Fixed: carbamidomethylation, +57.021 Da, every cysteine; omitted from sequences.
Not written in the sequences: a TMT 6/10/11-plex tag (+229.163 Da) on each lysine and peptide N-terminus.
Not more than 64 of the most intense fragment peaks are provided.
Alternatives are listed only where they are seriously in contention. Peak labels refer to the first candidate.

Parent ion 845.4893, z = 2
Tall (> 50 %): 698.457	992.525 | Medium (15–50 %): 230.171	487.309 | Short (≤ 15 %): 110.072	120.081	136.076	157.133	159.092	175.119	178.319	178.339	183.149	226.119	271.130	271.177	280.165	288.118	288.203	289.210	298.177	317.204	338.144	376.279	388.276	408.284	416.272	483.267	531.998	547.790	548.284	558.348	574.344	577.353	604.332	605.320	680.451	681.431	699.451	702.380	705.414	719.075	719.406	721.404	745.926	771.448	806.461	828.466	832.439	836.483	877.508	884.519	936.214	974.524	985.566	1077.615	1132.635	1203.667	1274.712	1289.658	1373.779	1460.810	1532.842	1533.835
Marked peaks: imm. F 120.081, y1 175.119, whole tag 230.171, y2-NH3 271.177, int. PLS-H2O 280.165, int. TAD 288.118, y2 288.203, a1 289.210, int. PLS 298.177, b1 317.204, a2 388.276, b2 416.272, b3 487.309, b4 558.348, y6-H2O 680.451, y6-NH3 681.431, y6 698.457, b5 705.414, b6 806.461, precursor-H2O^2 836.483, b7 877.508, y8 884.519, b8-H2O 974.524, y9 985.566, b8 992.525, y10 1132.635, y11 1203.667, y12 1274.712, y13 1373.779
Call: SVAAFTADPLSLLR
How sure: 0.99
Runners-up: none
Modified residues: only the fixed ones; Chemical formula: C74[13C]4H129N18[15N]O22; Theoretical neutral mass: 1688.9664 Da; Mass error: -1.4 ppm; Explained intensity: 70%; Bond coverage: 10 of 13; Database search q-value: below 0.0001; Source protein: Arf-GAP with Rho-GAP domain, ANK repeat and PH domain-containing protein 1 (ARAP1, Q96P48); Residues: 1435-1448; Taxon: Homo sapiens; Residues whose order the peaks leave open: P9-L12

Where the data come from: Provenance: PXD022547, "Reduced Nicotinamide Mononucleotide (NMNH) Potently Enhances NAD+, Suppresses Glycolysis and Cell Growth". The sample analysed here came from Homo sapiens. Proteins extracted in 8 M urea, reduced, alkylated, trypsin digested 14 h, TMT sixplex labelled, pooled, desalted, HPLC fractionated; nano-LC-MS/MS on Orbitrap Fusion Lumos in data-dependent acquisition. Sample details: material: cultured cells. Proteins were subjected to digestion with trypsin. MS/MS on Orbitrap Fusion Lumos, fragmentation by HCD.